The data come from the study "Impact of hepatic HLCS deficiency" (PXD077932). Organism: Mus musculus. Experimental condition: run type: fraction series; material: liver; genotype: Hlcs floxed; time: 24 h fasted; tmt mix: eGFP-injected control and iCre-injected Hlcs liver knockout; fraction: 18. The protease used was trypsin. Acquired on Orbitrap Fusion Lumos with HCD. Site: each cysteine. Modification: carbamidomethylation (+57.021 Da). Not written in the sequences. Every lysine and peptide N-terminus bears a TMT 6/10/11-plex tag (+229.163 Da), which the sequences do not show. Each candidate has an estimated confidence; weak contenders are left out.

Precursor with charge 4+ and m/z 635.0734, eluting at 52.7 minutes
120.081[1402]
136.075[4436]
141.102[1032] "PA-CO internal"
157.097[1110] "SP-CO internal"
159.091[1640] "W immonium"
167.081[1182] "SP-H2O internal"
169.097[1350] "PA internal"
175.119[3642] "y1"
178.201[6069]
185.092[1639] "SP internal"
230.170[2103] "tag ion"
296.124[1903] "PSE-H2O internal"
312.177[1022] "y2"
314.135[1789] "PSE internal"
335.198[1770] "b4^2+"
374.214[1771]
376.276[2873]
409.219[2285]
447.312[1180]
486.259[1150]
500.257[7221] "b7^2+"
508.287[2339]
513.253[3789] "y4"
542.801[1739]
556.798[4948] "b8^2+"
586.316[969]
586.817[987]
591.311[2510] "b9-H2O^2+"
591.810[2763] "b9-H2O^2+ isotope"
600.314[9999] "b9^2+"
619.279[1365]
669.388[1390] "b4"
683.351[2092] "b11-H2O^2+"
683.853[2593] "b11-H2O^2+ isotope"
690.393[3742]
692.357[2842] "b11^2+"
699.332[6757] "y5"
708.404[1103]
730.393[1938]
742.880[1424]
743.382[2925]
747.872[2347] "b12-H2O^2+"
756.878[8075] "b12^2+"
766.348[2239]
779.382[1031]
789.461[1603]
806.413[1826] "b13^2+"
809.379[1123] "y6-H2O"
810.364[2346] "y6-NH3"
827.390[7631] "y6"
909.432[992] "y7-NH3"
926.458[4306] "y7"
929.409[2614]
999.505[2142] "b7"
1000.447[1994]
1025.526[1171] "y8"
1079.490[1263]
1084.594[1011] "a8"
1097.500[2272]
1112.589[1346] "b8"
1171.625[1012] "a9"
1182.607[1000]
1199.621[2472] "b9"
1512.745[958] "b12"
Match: RPADESNLSPSEVVQWSNHR (prob. 0.99)
Modifications: only the fixed ones
Chemical formula: C105[13C]4H170N33[15N]O36
Theoretical neutral mass: 2536.2622 Da
Explained intensity: 66%
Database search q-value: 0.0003
Protein: Liprin-beta-2 (Ppfibp2, O35711)
Location: 709-728
Order not fixed by the main ion series: R1-D4, E5-N7, P10-S11, S17-N18